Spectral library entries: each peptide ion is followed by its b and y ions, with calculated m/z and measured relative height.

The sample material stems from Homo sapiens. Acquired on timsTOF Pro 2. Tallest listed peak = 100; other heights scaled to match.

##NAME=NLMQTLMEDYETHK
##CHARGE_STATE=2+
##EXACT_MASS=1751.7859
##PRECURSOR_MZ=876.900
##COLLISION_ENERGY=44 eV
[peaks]
228.134 8 = b2+;
359.175 64 = b3+;
385.219 32 = y3+;
487.233 18 = b4+;
514.262 33 = y4+;
588.281 42 = b5+;
677.325 43 = y5+;
701.365 37 = b6+;
792.352 33 = y6+;
832.406 31 = b7+;
921.395 100 = y7+;
1052.435 32 = y8+;
1165.519 74 = y9+;
1266.567 34 = y10+;
1394.626 48 = y11+;
1525.666 19 = y12+
$$$$

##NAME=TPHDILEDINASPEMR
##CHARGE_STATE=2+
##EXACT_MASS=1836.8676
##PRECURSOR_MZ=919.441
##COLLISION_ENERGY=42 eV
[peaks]
619.287 82 = y5+;
804.367 100 = y7+;
917.451 95 = y8+;
921.431 53 = b8+;
1032.478 42 = y9+;
1034.515 41 = b9+;
1639.774 46 = y14+
$$$$

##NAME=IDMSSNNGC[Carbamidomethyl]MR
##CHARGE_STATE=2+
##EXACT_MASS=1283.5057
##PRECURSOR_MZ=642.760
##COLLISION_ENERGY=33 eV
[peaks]
229.118 36 = b2+;
306.159 25 = y2+;
360.159 37 = b3+;
447.191 39 = b4+;
466.190 22 = y3+;
523.212 43 = y4+;
637.254 71 = y5+;
648.266 22 = b6+;
751.297 57 = y6+;
838.329 63 = y7+;
925.361 100 = y8+;
1056.402 37 = y9+;
1171.429 36 = y10+
$$$$

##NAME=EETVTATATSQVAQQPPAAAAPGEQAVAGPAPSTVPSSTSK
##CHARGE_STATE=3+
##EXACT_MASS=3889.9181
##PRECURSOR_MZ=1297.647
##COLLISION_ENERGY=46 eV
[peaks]
606.309 58 = y6+;
608.314 75 = y13++;
803.378 57 = b8+;
934.473 76 = y20++;
969.992 63 = y21++;
990.510 56 = y10+;
1173.600 83 = y26++;
1286.659 100 = y14+;
1289.622 33 = b13+;
1545.739 75 = b15+
$$$$

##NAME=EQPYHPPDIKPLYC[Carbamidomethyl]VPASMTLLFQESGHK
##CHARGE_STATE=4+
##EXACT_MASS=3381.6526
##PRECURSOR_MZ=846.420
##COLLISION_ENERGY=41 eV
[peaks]
258.108 91 = b2+;
416.701 55 = y7++;
473.243 67 = y8++;
518.225 54 = b4+;
529.785 55 = y9++;
557.268 20 = y5+;
603.301 85 = b10++;
655.283 28 = b5+;
685.326 56 = y6+;
773.390 43 = y14++;
822.924 58 = y15++;
832.395 65 = y7+;
919.451 55 = b15++;
945.479 100 = y8+;
964.416 60 = b8+;
1003.496 65 = b17++;
1058.563 64 = y9+;
1077.500 47 = b9+;
1089.540 35 = y19++;
1112.532 28 = b19++;
1159.611 38 = y10+;
1163.056 44 = b20++;
1219.598 33 = b21++
$$$$

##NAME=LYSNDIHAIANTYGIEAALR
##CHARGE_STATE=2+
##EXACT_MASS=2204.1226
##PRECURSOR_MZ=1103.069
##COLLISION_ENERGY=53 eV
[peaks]
430.277 68 = y4+;
559.320 70 = y5+;
593.257 67 = b5+;
706.341 38 = b6+;
729.425 58 = y7+;
843.400 70 = b7+;
914.437 100 = b8+;
993.536 7 = y9+;
1027.521 80 = b9+;
1098.558 45 = b10+;
1107.579 70 = y10+;
1178.616 27 = y11+;
1313.648 42 = b12+;
1362.738 52 = y13+
$$$$

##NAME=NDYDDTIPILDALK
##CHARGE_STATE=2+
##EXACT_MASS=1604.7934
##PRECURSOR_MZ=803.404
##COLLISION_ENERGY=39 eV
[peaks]
230.077 64 = b2+;
331.234 39 = y3+;
393.140 60 = b3+;
508.167 75 = b4+;
559.345 43 = y5+;
672.429 42 = y6+;
724.242 38 = b6+;
769.482 100 = y7+;
837.326 56 = b7+;
882.566 13 = y8+;
1047.463 47 = b9+;
1098.641 53 = y10+;
1213.667 55 = y11+
$$$$

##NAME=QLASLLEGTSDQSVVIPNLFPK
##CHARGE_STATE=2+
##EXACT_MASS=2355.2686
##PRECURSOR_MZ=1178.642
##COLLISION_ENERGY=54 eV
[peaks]
513.303 73 = b5+;
715.414 93 = y6+;
755.430 20 = b7+;
812.451 100 = b8+;
828.498 88 = y7+;
913.499 31 = b9+;
927.566 47 = y8+;
1243.616 88 = b12+
$$$$

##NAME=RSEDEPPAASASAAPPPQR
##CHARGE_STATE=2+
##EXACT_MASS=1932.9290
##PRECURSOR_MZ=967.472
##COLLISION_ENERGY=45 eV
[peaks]
303.178 62 = y2+;
488.210 76 = b4+;
497.283 84 = y4+;
594.336 74 = y5+;
617.253 100 = b5+;
811.358 65 = b7+;
1317.691 48 = y14+
$$$$

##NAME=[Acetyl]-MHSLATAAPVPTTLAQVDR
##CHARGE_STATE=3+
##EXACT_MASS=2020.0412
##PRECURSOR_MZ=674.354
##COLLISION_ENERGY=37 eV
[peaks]
389.214 76 = y3+;
398.149 26 = b3+;
500.775 98 = y9++;
511.233 59 = b4+;
517.273 48 = y4+;
582.270 88 = b5+;
588.310 52 = y5+;
683.318 43 = b6+;
701.394 20 = y6+;
754.355 42 = b7+;
802.442 49 = y7+;
825.392 100 = b8+;
903.489 85 = y8+;
922.445 48 = b9+;
1000.542 83 = y9+;
1021.514 33 = b10+;
1099.611 48 = y10+;
1196.663 25 = y11+
$$$$